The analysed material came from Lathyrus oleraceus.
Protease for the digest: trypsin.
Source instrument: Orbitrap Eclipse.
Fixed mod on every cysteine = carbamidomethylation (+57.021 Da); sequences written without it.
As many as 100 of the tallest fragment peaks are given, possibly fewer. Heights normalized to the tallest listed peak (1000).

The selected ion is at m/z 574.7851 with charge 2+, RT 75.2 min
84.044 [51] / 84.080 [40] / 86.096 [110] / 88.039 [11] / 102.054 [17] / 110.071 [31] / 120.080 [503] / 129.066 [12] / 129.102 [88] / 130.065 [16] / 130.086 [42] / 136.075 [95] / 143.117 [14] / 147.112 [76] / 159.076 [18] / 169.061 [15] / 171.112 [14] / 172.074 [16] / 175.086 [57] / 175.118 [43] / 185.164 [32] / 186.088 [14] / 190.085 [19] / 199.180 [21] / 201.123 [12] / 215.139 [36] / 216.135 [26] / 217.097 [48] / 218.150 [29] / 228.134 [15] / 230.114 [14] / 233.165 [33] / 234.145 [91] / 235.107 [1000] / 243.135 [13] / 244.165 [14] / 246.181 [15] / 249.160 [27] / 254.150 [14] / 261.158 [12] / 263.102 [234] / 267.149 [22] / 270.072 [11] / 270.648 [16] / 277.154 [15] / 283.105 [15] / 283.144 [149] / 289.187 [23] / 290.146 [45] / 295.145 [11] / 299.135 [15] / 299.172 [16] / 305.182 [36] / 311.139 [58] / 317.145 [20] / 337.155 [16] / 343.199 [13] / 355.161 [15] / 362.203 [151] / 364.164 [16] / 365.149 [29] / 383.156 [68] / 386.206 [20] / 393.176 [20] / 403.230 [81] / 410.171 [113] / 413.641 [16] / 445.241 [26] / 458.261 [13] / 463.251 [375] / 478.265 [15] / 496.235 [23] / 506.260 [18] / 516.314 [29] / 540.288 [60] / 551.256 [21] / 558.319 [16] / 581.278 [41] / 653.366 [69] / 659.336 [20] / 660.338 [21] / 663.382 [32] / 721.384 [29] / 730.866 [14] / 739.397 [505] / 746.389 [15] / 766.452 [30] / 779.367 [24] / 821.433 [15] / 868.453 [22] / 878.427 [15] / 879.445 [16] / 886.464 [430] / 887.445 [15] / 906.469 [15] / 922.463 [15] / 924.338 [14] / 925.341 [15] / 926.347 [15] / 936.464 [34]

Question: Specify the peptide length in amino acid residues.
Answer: Peptide length = 10 residues.

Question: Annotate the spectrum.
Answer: imm. K-NH3 at 84.080; imm. L/I at 86.096; a1 at 88.039; imm. F at 120.080; internal GA at 129.066; y1-H2O at 129.102; y1-NH3 at 130.086; imm. Y at 136.075; y1 at 147.112; internal TG at 159.076; internal IT at 215.139; y2-H2O at 216.135; internal TGA at 230.114; y2 at 234.145; a2 at 235.107; internal YI-CO at 249.160; b2 at 263.102; internal FF-CO at 267.149; internal YI at 277.154; internal FY-CO at 283.144; internal FF at 295.145; y3 at 305.182; internal FY at 311.139; internal TGAS at 317.145; internal ITGA at 343.199; y4 at 362.203; b3 at 410.171; y5-H2O at 445.241; y5 at 463.251; y6-H2O at 558.319; y7-H2O at 721.384; y7 at 739.397; y8-H2O at 868.453; y8 at 886.464

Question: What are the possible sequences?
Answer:
  DFFYITGASK | high

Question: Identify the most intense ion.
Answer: What appears at m/z 235.107 is a2, namely the first 2 residues (DF), charge 1+, minus CO.

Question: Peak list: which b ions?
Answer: b2 and b3.

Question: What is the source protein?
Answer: Endoplasmin homolog (KIW84_060072, A0A9D4VYL1, Pisum sativum), residues 569 to 578 (other genes whose proteins hold it: 2).